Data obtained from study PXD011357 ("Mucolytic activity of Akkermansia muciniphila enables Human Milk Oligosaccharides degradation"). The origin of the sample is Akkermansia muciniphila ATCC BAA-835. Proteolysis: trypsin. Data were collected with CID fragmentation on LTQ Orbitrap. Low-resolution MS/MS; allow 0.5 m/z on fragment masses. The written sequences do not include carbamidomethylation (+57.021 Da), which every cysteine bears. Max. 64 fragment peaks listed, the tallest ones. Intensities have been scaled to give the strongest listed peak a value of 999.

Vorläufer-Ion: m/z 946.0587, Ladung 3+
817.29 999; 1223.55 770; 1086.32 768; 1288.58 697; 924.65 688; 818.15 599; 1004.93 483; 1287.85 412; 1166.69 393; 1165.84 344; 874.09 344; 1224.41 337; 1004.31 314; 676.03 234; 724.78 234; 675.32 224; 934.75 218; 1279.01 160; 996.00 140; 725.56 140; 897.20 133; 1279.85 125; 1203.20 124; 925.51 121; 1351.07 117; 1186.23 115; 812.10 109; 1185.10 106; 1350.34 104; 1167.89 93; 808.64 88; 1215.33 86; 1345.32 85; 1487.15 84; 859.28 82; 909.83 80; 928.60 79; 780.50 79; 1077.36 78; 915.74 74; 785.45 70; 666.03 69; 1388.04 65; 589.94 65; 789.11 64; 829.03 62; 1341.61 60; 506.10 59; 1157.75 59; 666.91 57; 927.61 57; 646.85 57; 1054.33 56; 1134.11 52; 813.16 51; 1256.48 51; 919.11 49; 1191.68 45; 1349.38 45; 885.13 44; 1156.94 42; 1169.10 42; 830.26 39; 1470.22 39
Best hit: FNEDCYCTIGQVGNTQHM[+15.9949]NEMSGK 55%; FNEDCYCTIGQVGNTQHMNEM[+15.9949]SGK 45%
Species: Akkermansia muciniphila
Precursor neutral mass: 2835.154 Da
Interpreted peaks (first sequence): b4 at 506.10, y10^2 at 589.94, y11^2 at 646.85, y12^2 at 675.32, y13^2 at 724.78, y14^2 at 789.11, y15-H2O^2 at 808.64, y7 or b6-NH3 at 812.10, y15^2 at 817.29, y22^3 at 859.28, y16^2 at 874.09, y23^3 at 897.20, y17^2 at 924.65, y18^2 at 1004.93, y19^2 or b18^2 at 1086.32, y20-H2O^2 at 1156.94, y20^2 at 1165.84, b9 at 1203.20, y21^2 at 1223.55, y22-H2O^2 at 1279.01, y22^2 at 1287.85, y23^2 or b23^2 at 1345.32, y12 at 1349.38